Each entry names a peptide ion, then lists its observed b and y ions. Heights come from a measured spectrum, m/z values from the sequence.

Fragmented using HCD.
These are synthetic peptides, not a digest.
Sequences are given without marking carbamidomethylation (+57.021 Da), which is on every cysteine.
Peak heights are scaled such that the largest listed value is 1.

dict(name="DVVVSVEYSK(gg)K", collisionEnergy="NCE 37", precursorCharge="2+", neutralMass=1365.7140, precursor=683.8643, MZ=[147.1128, 215.1026, 314.1711, 389.2507, 413.2395, 476.2827, 500.2715, 639.3461, 768.3887, 867.4570, 954.4891, 1053.5575, 1152.6259], intensity=[0.030, 1.000, 0.460, 0.300, 0.040, 0.320, 0.020, 0.280, 0.240, 0.130, 0.480, 0.230, 0.050], assignment=["y1", "b2", "b3", "y2", "b4", "y3", "b5", "y4", "y5", "y6", "y7", "y8", "y9"])

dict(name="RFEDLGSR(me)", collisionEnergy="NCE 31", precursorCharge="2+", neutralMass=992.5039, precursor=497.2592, MZ=[189.1346, 276.1666, 304.1768, 333.1881, 433.2194, 446.2722, 548.2463, 561.2991, 661.3304, 690.3417, 718.3519, 805.3839, 837.4101], intensity=[0.280, 0.010, 0.030, 0.040, 0.110, 1.000, 0.920, 0.150, 0.070, 0.140, 0.120, 0.190, 0.230], assignment=["y1", "y2", "b2", "y3", "b3", "y4", "b4", "y5", "b5", "y6", "b6", "b7", "y7"])

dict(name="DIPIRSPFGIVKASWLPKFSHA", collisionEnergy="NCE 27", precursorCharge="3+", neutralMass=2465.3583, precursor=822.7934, MZ=[227.1139, 229.1183, 231.1108, 314.1459, 548.8111, 572.3009, 589.3093, 636.3484, 685.8826, 686.3621, 697.9114, 741.4274, 799.4461, 891.0091, 983.5309, 985.5254, 1072.5575, 1096.6150, 1119.6310, 1120.6332, 1143.5946, 1195.6833], intensity=[0.235, 0.235, 0.059, 0.177, 0.118, 0.118, 0.059, 0.294, 0.177, 1.000, 0.471, 0.294, 0.706, 0.177, 0.177, 0.235, 0.353, 0.412, 0.177, 0.235, 0.353, 0.412], assignment=["y2", "b2", "y4++", "y3", "b10++", "y10++", "y5", "y11++", "y12++", "y6", "b13++", "b14++", "y7", "b16++", "b9", "y8", "y9", "b10", "y20++", "b20++", "y10", "b11"])

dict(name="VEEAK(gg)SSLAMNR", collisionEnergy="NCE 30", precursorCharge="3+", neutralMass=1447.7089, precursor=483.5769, MZ=[175.1190, 229.1183, 246.1234, 289.1619, 302.6654, 336.1716, 358.1609, 420.2024, 429.1980, 491.2395, 510.7664, 546.2849, 604.3235, 610.8062, 637.8059, 671.3359, 675.3275, 691.3556, 758.3679, 778.3876, 845.4000, 958.4840, 1020.5255, 1091.5626], intensity=[0.100, 0.420, 0.020, 0.140, 0.020, 0.010, 0.080, 0.440, 0.040, 1.000, 0.150, 0.110, 0.330, 0.040, 0.020, 0.020, 0.040, 0.350, 0.010, 0.670, 0.030, 0.010, 0.050, 0.030], assignment=["y1", "b2", "y4++", "y2", "y5++", "b5++", "b3", "y3", "b4", "y4", "y8++", "y9++", "y5", "y10++", "b11++", "b5", "y11++", "y6", "b6", "y7", "b7", "b8", "y8", "y9"])

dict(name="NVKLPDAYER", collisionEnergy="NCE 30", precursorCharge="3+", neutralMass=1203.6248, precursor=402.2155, MZ=[175.1190, 214.1186, 234.1161, 304.1616, 342.2136, 375.6745, 432.2165, 455.2976, 467.2249, 538.2620, 545.7982, 653.2889, 667.3774, 738.4145, 750.3417, 863.4258], intensity=[0.540, 0.130, 0.130, 0.920, 0.260, 0.340, 0.080, 0.520, 1.000, 0.990, 0.040, 0.610, 0.170, 0.090, 0.600, 0.060], assignment=["y1", "b2", "y3++", "y2", "b3", "y6++", "y7++", "b4", "y3", "y4", "y9++", "y5", "b6", "b7", "y6", "y7"])

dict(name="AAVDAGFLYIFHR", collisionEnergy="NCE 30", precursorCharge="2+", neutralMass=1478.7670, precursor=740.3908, MZ=[143.0815, 175.1190, 242.1499, 312.1779, 357.1768, 459.2463, 485.2354, 526.7874, 562.3060, 572.3303, 619.8195, 632.3038, 669.3537, 735.3937, 848.4777, 995.5461, 1052.5676, 1123.6047, 1238.6317, 1337.7001], intensity=[0.210, 0.270, 0.120, 0.160, 0.190, 0.350, 0.030, 0.030, 0.110, 0.280, 0.120, 0.050, 0.140, 0.660, 0.580, 0.470, 1.000, 0.550, 0.760, 0.050], assignment=["b2", "y1", "b3", "y2", "b4", "y3", "b6", "y8++", "y9++", "y4", "y10++", "b7", "y11++", "y5", "y6", "y7", "y8", "y9", "y10", "y11"])

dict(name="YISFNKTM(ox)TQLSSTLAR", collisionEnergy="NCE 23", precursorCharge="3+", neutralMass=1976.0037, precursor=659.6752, MZ=[277.1547, 364.1867, 460.2878, 547.3198, 615.7948, 634.3519, 672.3369, 676.8638, 733.8852, 747.4359, 807.4194, 850.9354, 875.4945, 907.4775, 976.5422, 1224.6252], intensity=[0.150, 0.020, 0.010, 0.040, 0.030, 0.130, 0.030, 0.020, 0.070, 0.080, 0.070, 1.000, 0.020, 0.030, 0.010, 0.010], assignment=["b2", "b3", "y4", "y5", "b10++", "y6", "b11++", "y12++", "y13++", "y7", "y14++", "y15++", "y8", "y16++", "y9", "y11"])

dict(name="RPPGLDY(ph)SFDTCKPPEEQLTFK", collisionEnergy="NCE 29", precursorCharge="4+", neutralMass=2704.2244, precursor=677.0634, MZ=[147.1128, 254.1611, 294.1812, 395.2289, 408.2354, 440.1917, 483.7077, 493.2500, 508.3130, 521.3195, 544.7848, 557.2419, 608.8323, 636.3464, 688.8476, 739.3714, 765.4141, 796.8849, 870.4191, 879.3760, 913.9351, 966.4081, 991.5095, 1088.5623, 1113.4764], intensity=[0.090, 0.370, 0.090, 0.110, 0.140, 0.290, 0.270, 0.050, 0.080, 0.200, 0.180, 0.060, 0.120, 0.430, 0.130, 0.290, 0.090, 0.880, 0.260, 0.320, 0.120, 0.500, 0.140, 1.000, 0.080], assignment=["y1", "b2", "y2", "y3", "b4", "b7++", "b8++", "y12+++", "y4", "b5", "y9++", "b9++", "y10++", "b6", "y11++", "y12++", "y6", "y13++", "y14++", "b7", "y15++", "b8", "y8", "y9", "b9"])